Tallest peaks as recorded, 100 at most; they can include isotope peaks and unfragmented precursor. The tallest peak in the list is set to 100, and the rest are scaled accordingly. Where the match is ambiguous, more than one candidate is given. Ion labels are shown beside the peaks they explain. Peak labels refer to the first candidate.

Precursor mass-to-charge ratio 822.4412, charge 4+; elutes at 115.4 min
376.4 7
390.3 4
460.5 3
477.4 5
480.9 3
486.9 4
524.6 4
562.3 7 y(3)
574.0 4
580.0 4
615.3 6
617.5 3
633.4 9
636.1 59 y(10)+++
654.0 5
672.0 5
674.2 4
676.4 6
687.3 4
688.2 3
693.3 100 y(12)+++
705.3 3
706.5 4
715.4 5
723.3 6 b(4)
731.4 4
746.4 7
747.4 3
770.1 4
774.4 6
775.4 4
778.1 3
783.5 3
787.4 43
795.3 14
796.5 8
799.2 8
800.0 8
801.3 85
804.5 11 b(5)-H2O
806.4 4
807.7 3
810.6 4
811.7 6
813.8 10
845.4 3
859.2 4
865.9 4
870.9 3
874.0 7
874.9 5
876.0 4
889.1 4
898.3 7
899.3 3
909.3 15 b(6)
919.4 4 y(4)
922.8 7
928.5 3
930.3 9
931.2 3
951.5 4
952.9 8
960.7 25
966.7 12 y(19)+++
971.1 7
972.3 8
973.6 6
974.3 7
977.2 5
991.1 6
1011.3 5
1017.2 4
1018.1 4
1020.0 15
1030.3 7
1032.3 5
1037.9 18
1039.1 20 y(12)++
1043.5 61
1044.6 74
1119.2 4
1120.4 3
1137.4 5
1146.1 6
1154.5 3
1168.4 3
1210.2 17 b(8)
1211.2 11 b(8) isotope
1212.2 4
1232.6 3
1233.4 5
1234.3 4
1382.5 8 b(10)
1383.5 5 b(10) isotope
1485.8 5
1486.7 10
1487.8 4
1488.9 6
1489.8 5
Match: [TMT6plex]-C[Carbamidomethyl]MTTVSWDGDK[TMT6plex]LQC[Carbamidomethyl]VQK[TMT6plex]GEK[TMT6plex]
Estimated probability: 0.99
Mods: a TMT 6/10/11-plex tag on the N-terminus, carbamidomethylation on C1, a TMT 6/10/11-plex tag on K11, carbamidomethylation on C14, a TMT 6/10/11-plex tag on K17 and a TMT 6/10/11-plex tag on K20 | Matched intensity: 27% | Bond coverage: 7 of 19 | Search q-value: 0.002 | Taxon: Homo sapiens | Order taken from the database: M2-T4, V5-S6, W7-D8, G9-D10, K11-Q16, G18-K20

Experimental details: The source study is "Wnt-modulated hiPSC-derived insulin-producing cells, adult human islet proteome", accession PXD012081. This sample is of Homo sapiens origin. Sample details: run type: fraction series; material: hiPSC-derived pancreatic endocrine cells and adult pancreatic islets (mixed in TMT pool); extract: basic pH reversed-phase peptide fraction. Digestion was done with trypsin. Instrument used: Orbitrap Fusion. Fragmentation used: CID. MS2 resolution: low (0.5 m/z tolerance).